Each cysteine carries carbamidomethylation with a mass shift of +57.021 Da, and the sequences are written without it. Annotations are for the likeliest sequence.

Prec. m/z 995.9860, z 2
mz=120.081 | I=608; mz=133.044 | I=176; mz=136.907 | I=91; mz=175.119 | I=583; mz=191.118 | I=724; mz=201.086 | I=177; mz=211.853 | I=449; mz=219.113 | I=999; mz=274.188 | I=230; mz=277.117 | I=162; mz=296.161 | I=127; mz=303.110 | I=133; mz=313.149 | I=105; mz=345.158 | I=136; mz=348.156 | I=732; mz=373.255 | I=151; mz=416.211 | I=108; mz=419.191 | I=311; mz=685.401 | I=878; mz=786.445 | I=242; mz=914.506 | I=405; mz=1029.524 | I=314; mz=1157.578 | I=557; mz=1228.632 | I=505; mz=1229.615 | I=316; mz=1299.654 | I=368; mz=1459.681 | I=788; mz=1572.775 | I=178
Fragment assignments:
ion	m/z
b(2)	219.113
y(6)	685.401
y(13)	1459.681
b(3)	348.156
a(2)	191.118
immonium F	120.081
y(1)	175.119
y(10)	1157.578
y(11)	1228.632
y(8)	914.506
y(12)	1299.654
y(9)	1029.524
b(4)	419.191
y(7)	786.445
y(2)	274.188
y(14)	1572.775
int. EA	201.086
immonium C(cam)	133.044
int. FE	277.117
y(3)	373.255
int. ALC	345.158
int. CAA	303.110
int. PSQ	313.149
Ranking:
  AFEALCAAQDQTPSQVVR (0.99)
Mods: only the fixed ones | Formula: C84H135N25O29S | Precursor error: -0.2 ppm | Matched intensity: 90% | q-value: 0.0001 | Observed mass: 1989.957 Da | Order not fixed by the main ion series: A1-F2, P13-Q15

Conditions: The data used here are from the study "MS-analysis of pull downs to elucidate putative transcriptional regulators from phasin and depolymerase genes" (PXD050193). The sample was sourced from Cupriavidus necator H16. Digestion protease: trypsin. Instrument | Q Exactive HF. Charge deconvolution was applied to those fragments whose charge was readable.